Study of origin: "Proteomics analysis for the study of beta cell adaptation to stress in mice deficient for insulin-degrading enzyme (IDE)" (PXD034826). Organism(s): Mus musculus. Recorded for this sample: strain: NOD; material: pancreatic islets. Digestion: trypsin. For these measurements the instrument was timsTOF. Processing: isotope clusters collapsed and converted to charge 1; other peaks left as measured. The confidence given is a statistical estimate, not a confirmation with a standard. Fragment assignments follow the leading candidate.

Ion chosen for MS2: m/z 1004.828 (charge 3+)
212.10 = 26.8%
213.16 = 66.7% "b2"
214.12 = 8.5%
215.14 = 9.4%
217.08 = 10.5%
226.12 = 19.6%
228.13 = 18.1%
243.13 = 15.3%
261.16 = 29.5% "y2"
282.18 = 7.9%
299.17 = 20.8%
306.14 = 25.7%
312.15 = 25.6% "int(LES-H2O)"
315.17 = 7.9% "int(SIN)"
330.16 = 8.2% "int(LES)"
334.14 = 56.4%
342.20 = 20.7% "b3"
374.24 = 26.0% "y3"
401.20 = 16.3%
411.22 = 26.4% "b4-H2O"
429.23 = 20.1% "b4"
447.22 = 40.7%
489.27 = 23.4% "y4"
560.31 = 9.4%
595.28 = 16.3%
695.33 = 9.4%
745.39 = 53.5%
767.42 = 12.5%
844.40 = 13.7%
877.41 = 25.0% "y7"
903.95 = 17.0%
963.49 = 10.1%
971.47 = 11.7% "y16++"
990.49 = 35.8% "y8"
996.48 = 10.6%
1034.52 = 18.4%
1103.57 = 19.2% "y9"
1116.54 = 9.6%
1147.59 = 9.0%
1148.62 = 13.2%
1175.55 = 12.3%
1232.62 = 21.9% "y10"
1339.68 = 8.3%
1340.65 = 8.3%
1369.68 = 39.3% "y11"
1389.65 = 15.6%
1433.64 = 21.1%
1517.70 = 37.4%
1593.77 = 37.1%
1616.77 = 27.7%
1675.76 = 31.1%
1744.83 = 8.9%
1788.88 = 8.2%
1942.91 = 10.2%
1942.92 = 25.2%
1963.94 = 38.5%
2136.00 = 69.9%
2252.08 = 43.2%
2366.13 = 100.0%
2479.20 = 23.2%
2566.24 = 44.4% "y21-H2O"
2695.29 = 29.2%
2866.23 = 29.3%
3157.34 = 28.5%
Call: VLESINVQM(cam)DENTLHEILC(cam)EVDLNK
Confidence: 0.65
Could also be: something unlisted (0.35)
Measured neutral mass: 3011.462 Da